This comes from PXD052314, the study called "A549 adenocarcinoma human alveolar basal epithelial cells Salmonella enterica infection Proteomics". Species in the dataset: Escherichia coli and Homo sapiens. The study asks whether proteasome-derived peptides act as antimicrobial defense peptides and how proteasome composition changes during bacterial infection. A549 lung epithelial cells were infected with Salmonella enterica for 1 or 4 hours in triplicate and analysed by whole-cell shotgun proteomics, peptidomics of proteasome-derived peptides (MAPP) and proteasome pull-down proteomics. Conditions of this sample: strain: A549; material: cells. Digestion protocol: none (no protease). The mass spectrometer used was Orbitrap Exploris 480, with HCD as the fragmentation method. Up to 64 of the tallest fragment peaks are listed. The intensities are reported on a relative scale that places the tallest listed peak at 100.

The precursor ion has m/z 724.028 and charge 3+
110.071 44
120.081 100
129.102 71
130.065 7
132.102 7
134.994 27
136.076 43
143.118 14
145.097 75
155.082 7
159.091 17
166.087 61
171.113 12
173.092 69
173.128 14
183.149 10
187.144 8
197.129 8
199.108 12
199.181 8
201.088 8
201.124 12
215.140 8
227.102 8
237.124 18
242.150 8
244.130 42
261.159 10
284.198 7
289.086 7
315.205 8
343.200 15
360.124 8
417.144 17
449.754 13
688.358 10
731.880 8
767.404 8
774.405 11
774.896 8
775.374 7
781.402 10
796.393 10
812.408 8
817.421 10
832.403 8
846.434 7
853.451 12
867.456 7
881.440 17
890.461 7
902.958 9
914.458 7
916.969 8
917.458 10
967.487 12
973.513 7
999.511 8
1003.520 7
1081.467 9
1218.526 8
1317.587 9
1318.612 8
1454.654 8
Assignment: TAAVIFLHGLGDTGHGWAEAF - 99%
Modifications: none
Calculated mass: 2169.0643 Da
Explained intensity: 56%
Backbone bonds with an ion: 10 of 20
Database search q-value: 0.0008
Observed mass: 2169.062 Da
Identified fragments: 120.081 = imm F, 145.097 = a2+, 173.092 = b2+, 166.087 = y1+, 110.071 = imm H, 244.130 = b3+, 237.124 = y2+, 159.091 = imm W, 343.200 = b4+, 143.118 = AV-CO internal, 171.113 = AV internal, 967.487 = b19++, 774.405 = b16++, 261.159 = IF internal, 1317.587 = y13+, 902.958 = b18++, 315.205 = a4+, 999.511 = y19++, 1454.654 = y14+, 201.088 = AE internal, 242.150 = AAV internal, 775.374 = y15-H2O++, 867.456 = b17++, 914.458 = y17++, 284.198 = AVI internal, 155.082 = b2-H2O+